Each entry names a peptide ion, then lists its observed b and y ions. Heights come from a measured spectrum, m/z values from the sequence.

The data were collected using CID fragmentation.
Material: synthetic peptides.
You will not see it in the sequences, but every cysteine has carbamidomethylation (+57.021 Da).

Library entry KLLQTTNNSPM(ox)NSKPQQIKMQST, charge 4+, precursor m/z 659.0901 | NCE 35
207.098 1 y2
242.168 1 b4²⁺
242.186 1 b2
335.156 1 y3
343.216 1 b6²⁺
354.191 1 y6²⁺
355.270 2 b3
396.885 1 y10³⁺
400.237 1 b7²⁺
418.221 1 y7²⁺
457.259 3 b8²⁺
466.197 2 y4
482.250 1 y8²⁺
483.329 11 b4
500.775 31 b9²⁺
525.272 1 b14³⁺
530.776 2 y9²⁺
545.273 53 y14³⁺
549.301 1 b10²⁺
557.623 1 b15³⁺
574.283 11 y15³⁺
584.377 2 b5
594.292 2 y5
600.309 1 b16³⁺
612.298 4 y16³⁺
622.819 2 b11²⁺
650.312 61 y17³⁺
685.424 2 b6
695.361 6 y12²⁺
707.376 1 y6
717.677 5 y19³⁺
723.356 1 b13²⁺
723.388 1 b19³⁺
760.363 4 y20³⁺
767.068 1 b20³⁺
768.879 5 y13²⁺
787.404 1 b14²⁺
798.058 1 y21³⁺
799.467 7 b7
809.754 2 b21³⁺
817.405 100 y14²⁺
835.434 1 y7
835.753 1 y22³⁺
835.930 1 b15²⁺
838.765 3 b22³⁺
860.921 4 y15²⁺
913.510 9 b8
917.943 1 y16²⁺
963.493 1 y8
974.964 1 y17²⁺
1000.542 15 b9
1020.531 1 b18²⁺
1025.488 1 y18²⁺
1060.546 1 y9
1076.012 1 y19²⁺
1084.578 1 b19²⁺
1097.595 1 b10
1140.041 1 y20²⁺
1188.641 1 y10
1196.583 1 y21²⁺
1244.630 1 b11
1257.644 1 b22²⁺

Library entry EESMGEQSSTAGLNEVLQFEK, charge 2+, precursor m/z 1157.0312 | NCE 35
346.124 1 b3
423.224 15 y3
477.165 1 b4
534.186 6 b5
551.282 21 y4
624.335 1 y11²⁺
663.229 3 b6
664.366 34 y5
674.859 1 y12²⁺
718.375 1 y13²⁺
763.435 16 y6
791.288 6 b7
878.320 5 b8
890.442 1 y16²⁺
892.477 15 y7
918.952 10 y17²⁺
965.352 4 b9
984.473 6 y18²⁺
1006.520 51 y8
1027.989 14 y19²⁺
1066.399 8 b10
1092.510 2 y20²⁺
1119.604 27 y9
1137.436 13 b11
1176.626 100 y10
1194.458 2 b12
1247.663 49 y11
1307.542 9 b13
1348.711 35 y12
1421.585 4 b14
1435.743 34 y13
1522.775 41 y14
1550.628 4 b15
1649.696 11 b16
1650.833 23 y15
1762.780 8 b17
1779.876 3 y16
1836.897 7 y17
1890.839 7 b18
1967.938 1 y18

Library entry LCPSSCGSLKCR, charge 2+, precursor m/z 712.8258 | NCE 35
274.122 6 b2
335.150 2 y2
371.175 1 b3
458.207 1 b4
463.245 2 y3
527.742 2 y9²⁺
545.239 1 b5
576.268 100 y10²⁺
576.329 100 y4
625.770 7 b11²⁺
656.284 13 y11²⁺
663.361 2 y5
705.269 1 b6
720.382 3 y6
762.291 1 b7
849.323 1 b8
880.413 5 y7
962.407 1 b9
967.445 4 y8
1054.477 2 y9
1090.502 1 b10
1151.530 41 y10
1250.533 1 b11

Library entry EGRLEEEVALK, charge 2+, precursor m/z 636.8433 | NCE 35
187.071 1 b2
260.197 19 y2
280.176 1 y5²⁺
293.153 1 b5²⁺
331.234 19 y3
343.172 6 b3
357.674 1 b6²⁺
409.219 1 y7²⁺
422.196 6 b7²⁺
430.302 31 y4
456.257 5 b4
465.761 1 y8²⁺
471.730 19 b8²⁺
507.249 10 b9²⁺
543.811 2 y9²⁺
559.345 15 y5
563.791 2 b10²⁺
585.299 16 b5
688.388 15 y6
714.342 23 b6
817.430 6 y7
843.384 58 b7
930.514 10 y8
942.453 36 b8
1013.490 100 b9
1086.615 1 y9
1126.574 79 b10
1143.637 2 y10

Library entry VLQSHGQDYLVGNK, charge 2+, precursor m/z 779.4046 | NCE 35
261.156 2 y2
318.177 30 y3
341.218 5 b3
404.714 1 y7²⁺
417.246 26 y4
428.250 3 b4
433.212 2 b8²⁺
497.254 3 y9²⁺
530.330 17 y5
565.309 34 b5
565.783 34 y10²⁺
571.285 42 b10²⁺
609.299 18 y11²⁺
620.820 1 b11²⁺
622.331 12 b6
649.330 3 b12²⁺
673.328 39 y12²⁺
693.393 61 y6
729.870 23 y13²⁺
750.389 19 b7
808.420 17 y7
865.416 59 b8
936.479 14 y8
993.500 100 y9
1028.480 29 b9
1130.559 41 y10
1141.564 61 b10
1217.591 46 y11
1240.632 79 b11
1297.654 11 b12
1345.650 7 y12
1411.696 10 b13
1458.734 1 y13

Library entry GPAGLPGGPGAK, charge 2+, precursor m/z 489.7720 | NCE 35
147.113 1 y1
155.081 2 b2
218.150 1 y2
226.119 4 b3
275.171 1 y3
283.140 2 b4
292.164 1 y7²⁺
348.706 1 y8²⁺
372.224 1 y4
377.216 1 y9²⁺
396.224 48 b5
412.735 1 y10²⁺
429.246 1 y5
461.261 3 y11²⁺
493.277 1 b6
550.298 1 b7
583.320 100 y7
607.320 1 b8
696.404 5 y8
704.373 1 b9
753.425 11 y9
761.394 1 b10
824.462 6 y10
832.431 1 b11
921.515 1 y11

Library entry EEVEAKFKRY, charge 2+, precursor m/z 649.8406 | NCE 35
259.092 9 b2
338.182 12 y2
358.161 4 b3
371.224 3 y5²⁺
406.742 28 y6²⁺
466.277 16 y3
471.264 7 y7²⁺
481.253 1 b8²⁺
487.203 5 b4
520.798 100 y8²⁺
558.241 5 b5
559.304 45 b9²⁺
585.319 16 y9²⁺
613.346 51 y4
686.336 2 b6
741.441 27 y5
812.478 41 y6
833.404 5 b7
941.520 24 y7
961.499 4 b8
1040.589 8 y8
1117.600 1 b9
1169.631 1 y9

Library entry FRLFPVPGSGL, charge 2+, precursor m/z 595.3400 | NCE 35
189.123 1 y2
276.155 1 y3
304.177 1 b2
331.195 1 b5²⁺
333.177 1 y4
380.729 1 b6²⁺
417.261 1 b3
429.255 1 b7²⁺
430.230 100 y5
457.766 1 b8²⁺
501.282 3 b9²⁺
521.806 1 y10²⁺
529.793 7 b10²⁺
564.329 10 b4
626.351 8 y7
661.382 1 b5
760.450 100 b6
773.419 1 y8
857.503 1 b7
886.503 1 y9
914.525 1 b8
1001.557 3 b9
1042.604 1 y10
1058.578 1 b10

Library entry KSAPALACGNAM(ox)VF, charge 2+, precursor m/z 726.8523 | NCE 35
216.134 1 b2
265.155 4 y2
287.171 4 b3
320.195 1 b7²⁺
384.224 1 b4
400.210 1 b8²⁺
412.190 4 y3
455.261 7 b5
483.227 3 y4
521.261 2 b11²⁺
568.345 25 b6
594.779 26 b12²⁺
597.270 1 y5
639.382 36 b7
644.313 100 b13²⁺
654.292 13 y6
799.413 15 b8
814.322 24 y7
856.435 3 b9
885.359 24 y8
970.477 6 b10
998.443 10 y9
1041.515 10 b11
1069.480 7 y10
1166.533 19 y11
1188.550 14 b12
1237.570 3 y12
1287.618 1 b13
1324.602 2 y13

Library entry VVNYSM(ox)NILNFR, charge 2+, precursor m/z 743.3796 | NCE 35
313.187 13 b3
322.187 35 y2
436.230 72 y3
462.242 2 y7²⁺
476.250 12 b4
505.758 2 y8²⁺
549.314 79 y4
563.282 4 b5
587.290 7 y9²⁺
644.311 100 y10²⁺
662.398 11 y5
710.318 12 b6
776.441 25 y6
824.361 6 b7
923.477 25 y7
937.445 50 b8
1010.509 90 y8
1050.529 40 b9
1164.572 36 b10
1173.572 30 y9
1287.615 24 y10
1311.640 10 b11

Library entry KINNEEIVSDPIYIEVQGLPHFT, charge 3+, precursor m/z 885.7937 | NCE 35
251.126 1 y4²⁺
267.134 1 y2
300.161 1 b5²⁺
307.668 1 y5²⁺
336.179 1 y6²⁺
356.229 1 b3
400.208 1 y7²⁺
404.193 2 y3
421.224 1 b7²⁺
449.743 1 y8²⁺
470.272 1 b4
501.246 30 y4
514.264 1 y9²⁺
514.275 1 b9²⁺
570.806 1 y10²⁺
599.315 1 b5
614.330 9 y5
620.314 1 b11²⁺
652.338 1 y11²⁺
671.351 10 y6
676.856 1 b12²⁺
708.880 1 y12²⁺
728.357 1 b6
757.406 1 y13²⁺
758.388 2 b13²⁺
799.410 3 y7
814.920 3 y14²⁺
814.930 3 b14²⁺
841.441 2 b7
858.436 1 y15²⁺
898.478 2 y8
907.970 1 y16²⁺
928.986 6 b16²⁺
940.510 3 b8
964.512 1 y17²⁺
993.015 13 b17²⁺
1021.526 27 b18²⁺
1027.521 4 y9
1027.542 4 b9
1029.033 5 y18²⁺
1078.068 100 b19²⁺
1093.554 1 y19²⁺
1126.594 1 b20²⁺
1140.605 2 y10
1142.569 3 b10
1150.576 1 y20²⁺
1195.124 1 b21²⁺
1207.597 1 y21²⁺
1239.622 1 b11
1264.139 1 y22²⁺
1268.658 1 b22²⁺
1303.668 1 y11
1352.706 1 b12
1416.752 1 y12
1513.805 1 y13
1515.769 1 b13
1628.832 1 y14
1628.853 1 b14
1715.864 1 y15
1757.896 1 b15
1856.964 1 b16

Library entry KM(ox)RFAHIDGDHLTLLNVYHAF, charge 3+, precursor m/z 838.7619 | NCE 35
237.123 1 y2
269.126 1 y4²⁺
276.138 1 b2
290.157 1 b4²⁺
374.182 10 y3
394.205 1 b6²⁺
432.224 1 y7²⁺
432.239 1 b3
450.747 1 b7²⁺
508.261 6 b8²⁺
536.771 2 b9²⁺
537.246 7 y4
539.290 1 y9²⁺
579.307 1 b4
594.285 14 b10²⁺
595.832 4 y10²⁺
636.314 4 y5
650.344 3 b5
662.814 21 b11²⁺
664.362 13 y11²⁺
719.356 15 b12²⁺
721.875 2 y12²⁺
750.357 39 y6
750.386 39 y13²⁺
769.880 8 b13²⁺
787.403 4 b6
807.899 2 y14²⁺
826.422 14 b14²⁺
863.441 8 y7
864.441 6 y15²⁺
882.964 10 b15²⁺
900.487 2 b7
932.971 2 y16²⁺
939.986 15 b16²⁺
968.489 2 y17²⁺
976.525 10 y8
989.520 40 b17²⁺
1015.514 17 b8
1042.023 2 y18²⁺
1071.052 100 b18²⁺
1072.536 18 b9
1077.573 21 y9
1120.074 2 y19²⁺
1139.581 6 b19²⁺
1175.100 3 b20²⁺
1187.563 17 b10
1190.657 13 y10
1193.592 5 y20²⁺
1324.621 4 b11
1327.716 5 y11
1437.706 1 b12
1442.743 1 y12
1499.764 3 y13
1538.753 1 b13
1614.791 1 y14
1764.921 1 b15

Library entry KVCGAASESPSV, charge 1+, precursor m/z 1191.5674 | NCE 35
388.201 1 b3
389.203 1 y4
445.223 1 b4
516.260 7 b5
518.246 1 y5
587.297 16 b6
605.278 2 y6
674.329 11 b7
676.315 2 y7
747.352 1 y8
803.372 52 b8
804.373 5 y9
890.404 100 b9
964.404 11 y10
987.456 6 b10
1063.472 6 y11
1074.488 16 b11

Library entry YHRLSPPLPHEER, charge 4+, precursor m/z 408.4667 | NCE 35
151.068 1 b2²⁺
175.119 4 y1
190.759 1 y4³⁺
190.776 1 b4³⁺
217.106 1 y3²⁺
223.110 1 y5³⁺
229.119 2 b3²⁺
252.138 1 b6³⁺
285.635 8 y4²⁺
285.661 8 b4²⁺
301.130 10 b2
304.162 12 y2
322.184 1 b8³⁺
325.507 26 y8³⁺
329.177 34 b5²⁺
334.162 36 y5²⁺
354.517 3 y9³⁺
354.535 3 b9³⁺
377.703 13 b6²⁺
392.212 1 y10³⁺
400.221 48 b10³⁺
426.230 14 b7²⁺
433.204 21 y3
439.230 14 y7²⁺
443.235 6 b11³⁺
444.246 41 y11³⁺
457.231 3 b3
482.772 19 b8²⁺
486.249 4 b12³⁺
487.756 46 y8²⁺
489.932 100 y12³⁺
531.272 14 y9²⁺
531.298 14 b9²⁺
570.263 14 y4
570.315 14 b4
587.814 1 y10²⁺
599.828 1 b10²⁺
657.347 6 b5
664.349 2 b11²⁺
665.865 1 y11²⁺
667.316 25 y5
754.399 1 b6
780.400 1 y6
877.453 3 y7
964.536 1 b8
1061.537 1 y9
1061.589 1 b9